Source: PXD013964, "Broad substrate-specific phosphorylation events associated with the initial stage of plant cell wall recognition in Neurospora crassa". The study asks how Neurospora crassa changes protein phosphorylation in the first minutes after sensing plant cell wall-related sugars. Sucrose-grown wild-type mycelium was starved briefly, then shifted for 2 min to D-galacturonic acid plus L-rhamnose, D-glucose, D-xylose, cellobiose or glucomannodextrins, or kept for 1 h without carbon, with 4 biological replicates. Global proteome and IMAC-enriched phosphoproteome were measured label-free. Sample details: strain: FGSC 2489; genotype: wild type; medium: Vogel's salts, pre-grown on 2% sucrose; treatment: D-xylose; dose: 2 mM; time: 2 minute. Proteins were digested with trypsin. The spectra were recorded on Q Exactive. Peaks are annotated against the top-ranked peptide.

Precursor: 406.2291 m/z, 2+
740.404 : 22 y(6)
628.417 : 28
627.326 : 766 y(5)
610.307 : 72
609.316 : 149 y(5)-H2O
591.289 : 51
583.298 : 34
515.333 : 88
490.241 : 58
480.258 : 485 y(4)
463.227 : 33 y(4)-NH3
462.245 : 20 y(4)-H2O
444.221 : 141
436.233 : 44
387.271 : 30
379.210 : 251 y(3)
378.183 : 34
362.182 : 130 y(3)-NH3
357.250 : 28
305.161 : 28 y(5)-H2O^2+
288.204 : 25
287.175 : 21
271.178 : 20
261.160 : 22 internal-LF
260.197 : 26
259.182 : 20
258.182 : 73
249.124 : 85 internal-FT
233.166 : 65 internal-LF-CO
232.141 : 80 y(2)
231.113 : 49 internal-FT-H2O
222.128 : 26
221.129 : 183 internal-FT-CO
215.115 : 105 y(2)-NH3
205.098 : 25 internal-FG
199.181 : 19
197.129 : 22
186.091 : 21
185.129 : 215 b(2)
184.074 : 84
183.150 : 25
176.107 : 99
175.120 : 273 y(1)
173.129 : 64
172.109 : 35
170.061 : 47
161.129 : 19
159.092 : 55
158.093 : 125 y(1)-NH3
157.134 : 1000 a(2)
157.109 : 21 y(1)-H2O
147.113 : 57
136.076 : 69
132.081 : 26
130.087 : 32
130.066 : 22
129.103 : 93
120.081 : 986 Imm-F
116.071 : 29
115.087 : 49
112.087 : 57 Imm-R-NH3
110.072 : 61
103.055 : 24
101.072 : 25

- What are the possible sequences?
  ALFTFGR
Confidence: 0.99